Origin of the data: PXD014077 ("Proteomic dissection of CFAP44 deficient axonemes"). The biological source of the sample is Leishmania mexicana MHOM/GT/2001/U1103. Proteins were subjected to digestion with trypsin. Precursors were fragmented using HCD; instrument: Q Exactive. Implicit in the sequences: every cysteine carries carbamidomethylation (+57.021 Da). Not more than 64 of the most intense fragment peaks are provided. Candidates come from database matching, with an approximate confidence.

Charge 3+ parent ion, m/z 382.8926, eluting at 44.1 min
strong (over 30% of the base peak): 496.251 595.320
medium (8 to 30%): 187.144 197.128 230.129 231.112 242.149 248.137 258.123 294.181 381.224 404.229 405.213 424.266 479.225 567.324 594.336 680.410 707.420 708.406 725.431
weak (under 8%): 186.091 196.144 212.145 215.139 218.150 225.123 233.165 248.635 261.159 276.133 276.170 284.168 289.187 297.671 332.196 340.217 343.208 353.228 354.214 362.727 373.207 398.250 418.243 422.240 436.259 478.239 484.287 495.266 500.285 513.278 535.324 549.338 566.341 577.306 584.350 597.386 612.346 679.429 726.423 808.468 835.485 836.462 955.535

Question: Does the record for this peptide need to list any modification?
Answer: No reportable modification.

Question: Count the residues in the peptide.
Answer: It contains 9 residues.

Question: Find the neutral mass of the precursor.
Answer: 1145.656 Da, where the mass equals 3 times (m/z − 1.00728).

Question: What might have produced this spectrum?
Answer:
1. QLRDVLQFK | 99%

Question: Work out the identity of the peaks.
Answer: b2-NH3 (225.123), b2 (242.149), b4-H2O++ (248.137), internal-QF (276.133), y2-H2O (276.170), y2 (294.181), b5-H2O++ (297.671), b6-H2O++ (354.214), b3-NH3 (381.224), b3 (398.250), y3-H2O (404.229), y3-NH3 (405.213), b7-H2O++ (418.243), y3 (422.240), internal-LRDV (484.287), b4-H2O (495.266), b4-NH3 (496.251), b4 (513.278), y4 (535.324), a5 (584.350), b5-H2O (594.336), b5-NH3 (595.320), b5 (612.346), b6-H2O (707.420), b6-NH3 (708.406), b6 (725.431), b7-H2O (835.485), b7-NH3 (836.462)

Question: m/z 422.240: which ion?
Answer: m/z: 422.240 | Ion: y3 | Description: the last 3 residues (QFK), charge 1+

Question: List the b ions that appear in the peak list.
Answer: b2, b3, b4, b5 and b6.

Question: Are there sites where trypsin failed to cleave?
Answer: After R3; 1 in total.

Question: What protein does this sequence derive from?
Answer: EF-hand domain-containing family member C2 (LMXM_25_1460, E9AXM7), residues 686 to 694.